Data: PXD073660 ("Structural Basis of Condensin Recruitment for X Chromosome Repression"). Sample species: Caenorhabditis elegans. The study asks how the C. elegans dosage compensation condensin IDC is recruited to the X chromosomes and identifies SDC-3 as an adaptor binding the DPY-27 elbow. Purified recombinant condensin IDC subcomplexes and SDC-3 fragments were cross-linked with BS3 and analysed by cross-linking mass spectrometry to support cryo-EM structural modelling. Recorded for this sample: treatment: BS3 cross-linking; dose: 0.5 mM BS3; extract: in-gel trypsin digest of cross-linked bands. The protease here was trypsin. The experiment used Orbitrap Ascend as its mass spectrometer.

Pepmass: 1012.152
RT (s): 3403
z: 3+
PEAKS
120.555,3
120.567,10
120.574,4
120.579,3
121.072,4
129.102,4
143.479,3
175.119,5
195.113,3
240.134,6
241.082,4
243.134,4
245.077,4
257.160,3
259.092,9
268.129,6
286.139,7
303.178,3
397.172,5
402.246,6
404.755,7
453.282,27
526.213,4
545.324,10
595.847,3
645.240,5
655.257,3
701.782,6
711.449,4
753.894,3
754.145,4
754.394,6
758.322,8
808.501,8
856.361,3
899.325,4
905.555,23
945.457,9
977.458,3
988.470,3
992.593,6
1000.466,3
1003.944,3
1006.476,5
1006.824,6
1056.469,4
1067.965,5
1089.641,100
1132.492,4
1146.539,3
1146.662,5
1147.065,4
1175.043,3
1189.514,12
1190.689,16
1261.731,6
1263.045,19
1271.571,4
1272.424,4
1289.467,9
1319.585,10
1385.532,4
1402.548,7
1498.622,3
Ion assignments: y1 175.119, int PP 195.113, int EE-18 241.082, int EL 243.134, int ED 245.077, int EE 259.092, int VE[Carbamidomethyl]-18 268.129, int VE[Carbamidomethyl] 286.139, y2 303.178, b3-17 397.172, y3 402.246, y7^2 404.755, y8^2 453.282, b4-17 526.213, y10^2 545.324, y11^2 595.847, b5-17 655.257, y6 711.449, y7 808.501, b7-17 899.325, y8 905.555, y9 992.593, p-17^3 1006.476, y10 1089.641, y11 1190.689, y12 1261.731, b10 1289.467, b11-17 1385.532, b11 1402.548
Peptide candidates: {"QVE[Carbamidomethyl]EEDEEDELIEEATPSPPPIVVQR": "doubtful", "[Carbamidomethyl]-QVEEEDEEDELIEEATPSPPPIVVQR": "doubtful"}
Measured neutral mass: 3033.434 Da